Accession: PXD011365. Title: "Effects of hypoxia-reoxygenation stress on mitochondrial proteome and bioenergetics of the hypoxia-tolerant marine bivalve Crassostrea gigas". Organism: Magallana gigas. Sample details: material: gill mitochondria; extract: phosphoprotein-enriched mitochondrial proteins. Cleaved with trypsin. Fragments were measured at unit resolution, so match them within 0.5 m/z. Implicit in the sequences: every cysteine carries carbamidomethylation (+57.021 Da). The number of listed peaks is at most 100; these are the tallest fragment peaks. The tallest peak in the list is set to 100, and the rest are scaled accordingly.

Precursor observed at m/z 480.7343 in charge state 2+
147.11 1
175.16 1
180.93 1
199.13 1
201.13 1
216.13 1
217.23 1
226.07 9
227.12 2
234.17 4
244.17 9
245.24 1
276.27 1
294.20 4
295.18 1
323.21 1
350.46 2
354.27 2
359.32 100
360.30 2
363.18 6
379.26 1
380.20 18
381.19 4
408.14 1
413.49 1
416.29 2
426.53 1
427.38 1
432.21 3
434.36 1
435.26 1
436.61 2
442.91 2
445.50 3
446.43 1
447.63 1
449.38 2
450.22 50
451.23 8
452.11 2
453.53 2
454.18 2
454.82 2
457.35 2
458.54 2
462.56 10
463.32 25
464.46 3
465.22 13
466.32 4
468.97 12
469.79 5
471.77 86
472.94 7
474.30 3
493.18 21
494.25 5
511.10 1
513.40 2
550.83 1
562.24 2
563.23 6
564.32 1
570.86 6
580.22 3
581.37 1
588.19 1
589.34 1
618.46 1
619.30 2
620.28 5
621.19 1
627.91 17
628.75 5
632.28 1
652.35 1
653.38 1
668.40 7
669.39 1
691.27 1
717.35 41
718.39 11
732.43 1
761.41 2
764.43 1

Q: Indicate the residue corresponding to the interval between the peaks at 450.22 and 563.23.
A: The step is 113.01; leucine or isoleucine (L/I) has residue mass 113.08 and matches it.

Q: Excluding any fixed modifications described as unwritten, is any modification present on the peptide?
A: No.

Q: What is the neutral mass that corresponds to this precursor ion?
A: The expression (m/z − 1.00728) × 2 evaluates to 959.454 Da.

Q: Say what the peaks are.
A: y2 = 234.17 | y3 = 363.18 | y4 = 450.22 | y5 = 563.23 | y6 = 620.28 | y7 = 717.35 | y7^2+ = 359.32 | y8^2+ = 416.29 | b2 = 244.17 | y4-H2O = 432.21 | b2-H2O = 226.07 | b4-H2O = 380.20 | b5-H2O = 493.18 | b6-H2O = 580.22 | parent-H2O^2+ = 471.77 | y4 iso1 = 451.23 | y5 iso1 = 564.32 | y6 iso1 = 621.19 | y7 iso1 = 718.39

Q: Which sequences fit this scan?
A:
1) ENPGLSESK (confident)

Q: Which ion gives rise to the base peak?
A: At m/z 359.32 the ion is y7^2+, which denotes the last 7 residues (PGLSESK), charge 2+.

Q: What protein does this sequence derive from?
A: Small ribosomal subunit protein mS23 (CGI_10003034, K1PSU9), residues 110 to 118 (other genes whose proteins hold it: 3).